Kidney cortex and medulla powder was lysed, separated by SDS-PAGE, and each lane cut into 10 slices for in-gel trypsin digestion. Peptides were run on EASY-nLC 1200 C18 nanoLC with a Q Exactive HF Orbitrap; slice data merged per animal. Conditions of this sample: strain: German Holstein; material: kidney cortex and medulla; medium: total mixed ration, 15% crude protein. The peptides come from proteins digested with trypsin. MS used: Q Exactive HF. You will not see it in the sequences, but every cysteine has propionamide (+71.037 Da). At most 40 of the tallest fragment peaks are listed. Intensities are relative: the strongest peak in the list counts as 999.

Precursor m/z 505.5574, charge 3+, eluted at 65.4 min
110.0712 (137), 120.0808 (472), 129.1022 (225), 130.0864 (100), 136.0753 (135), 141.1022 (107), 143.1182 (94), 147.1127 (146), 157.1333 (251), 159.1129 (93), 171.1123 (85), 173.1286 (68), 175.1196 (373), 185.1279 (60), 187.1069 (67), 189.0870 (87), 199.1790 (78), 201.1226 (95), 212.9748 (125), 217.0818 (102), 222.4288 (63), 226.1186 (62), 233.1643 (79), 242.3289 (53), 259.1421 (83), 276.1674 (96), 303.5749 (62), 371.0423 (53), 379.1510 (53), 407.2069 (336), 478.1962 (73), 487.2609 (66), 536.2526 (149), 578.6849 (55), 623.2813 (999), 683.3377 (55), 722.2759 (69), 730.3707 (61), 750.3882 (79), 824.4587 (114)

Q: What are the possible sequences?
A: FCGVEDAVSEMTR
Confidence in the match: 0.99

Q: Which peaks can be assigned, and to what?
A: F immonium = 120.0808, int. AV-CO = 143.1182, int. VS-CO = 159.1129, int. AV = 171.1123, y(1)+ = 175.1196, int. VS = 187.1069, int. SE-CO = 189.0870, int. SE = 217.0818, y(2)-NH3+ = 259.1421, y(2)+ = 276.1674, b(3)+ = 379.1510, y(3)+ = 407.2069, y(4)+ = 536.2526, y(5)+ = 623.2813, b(6)+ = 722.2759